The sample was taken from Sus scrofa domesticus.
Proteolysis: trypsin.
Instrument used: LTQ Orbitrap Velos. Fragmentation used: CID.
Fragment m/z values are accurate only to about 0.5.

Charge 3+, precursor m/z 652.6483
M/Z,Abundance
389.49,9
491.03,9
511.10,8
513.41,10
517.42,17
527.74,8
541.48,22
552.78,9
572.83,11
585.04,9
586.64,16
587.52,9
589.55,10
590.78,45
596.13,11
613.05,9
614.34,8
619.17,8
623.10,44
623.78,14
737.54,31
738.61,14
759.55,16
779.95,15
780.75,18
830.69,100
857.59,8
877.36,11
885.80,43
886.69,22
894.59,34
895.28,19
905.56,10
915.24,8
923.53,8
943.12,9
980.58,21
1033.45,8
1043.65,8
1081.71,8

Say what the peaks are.
y4 (517.42), y6 +GY (737.54), y7 +W (923.53), y8 +G (980.58), y8++ (491.03), y9 +T (1081.71), y9++ (541.48), y10++ +V (590.78), y12++ +C[Carbamidomethyl]W[Dioxidation] (779.95), y13++ +T (830.69), y14++ +Q (894.59), y15++ +P (943.12), b9 (1033.45), b7-H2O (857.59), b15++ or y7-H2O (905.56), y6 isotope (738.61)

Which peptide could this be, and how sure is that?
APQTC[Carbamidomethyl]W[Dioxidation]VTGWGYLKEK [90%]

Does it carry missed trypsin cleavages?
n = 1; after K14.